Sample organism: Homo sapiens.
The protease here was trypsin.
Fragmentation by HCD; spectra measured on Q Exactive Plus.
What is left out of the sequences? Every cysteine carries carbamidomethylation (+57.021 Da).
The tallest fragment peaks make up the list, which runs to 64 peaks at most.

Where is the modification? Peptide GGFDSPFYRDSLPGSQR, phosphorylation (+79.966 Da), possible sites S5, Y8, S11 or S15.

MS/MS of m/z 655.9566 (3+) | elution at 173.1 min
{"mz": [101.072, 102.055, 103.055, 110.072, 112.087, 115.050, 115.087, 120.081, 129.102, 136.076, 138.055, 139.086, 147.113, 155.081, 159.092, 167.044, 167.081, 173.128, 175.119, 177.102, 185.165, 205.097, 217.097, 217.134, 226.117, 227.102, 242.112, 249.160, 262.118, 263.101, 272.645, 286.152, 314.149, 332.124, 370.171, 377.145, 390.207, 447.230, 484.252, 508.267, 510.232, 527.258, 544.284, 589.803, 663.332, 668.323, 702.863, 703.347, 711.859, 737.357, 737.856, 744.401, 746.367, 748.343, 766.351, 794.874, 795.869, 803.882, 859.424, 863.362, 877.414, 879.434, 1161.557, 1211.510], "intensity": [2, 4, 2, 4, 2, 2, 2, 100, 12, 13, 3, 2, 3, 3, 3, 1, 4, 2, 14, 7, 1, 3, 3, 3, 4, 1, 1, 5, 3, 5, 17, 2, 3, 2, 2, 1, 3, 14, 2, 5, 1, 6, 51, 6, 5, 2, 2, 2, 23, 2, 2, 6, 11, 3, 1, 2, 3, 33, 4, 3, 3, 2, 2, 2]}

site: S5 | peptide: GGFDS(+79.97)PFYRDSLPGSQR. A fit to y10++ at 589.803, y11++ at 663.332 and y12++ at 711.859 is obtained with S5 and not with Y8. Ion(s) y10++ at 589.803, y12++ at 711.859 and y7 at 744.401: match for S5, no match for S11. S5 accounts for y5++ at 272.645, y5 at 544.284 and y12++ at 711.859, which S15 cannot do.

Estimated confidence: 99%
Assignments: 101.072 Q immonium | 112.087 R-NH3 immonium | 115.050 b2 | 120.081 F immonium | 136.076 Y immonium | 155.081 int PG | 175.119 y1 | 177.102 int GF-CO | 205.097 int GF | 242.112 int PGS | 262.118 b3 | 263.101 int FD | 272.645 y5++ | 286.152 y2-NH3 | 370.171 int PGSQ | 377.145 b4 | 390.207 y3 | 447.230 y4 | 508.267 y9++ | 527.258 y5-NH3 | 544.284 y5 | 589.803 y10++ | 663.332 y11++ | 703.347 y12-NH3++ | 711.859 y12++ | 744.401 y7 | 746.367 y13-H3PO4++ | 766.351 int PFYRDS | 803.882 y14-H3PO4++ | 859.424 y8 | 877.414 y15-H3PO4++ | 1161.557 y10-NH3 | 1211.510 b11-H3PO4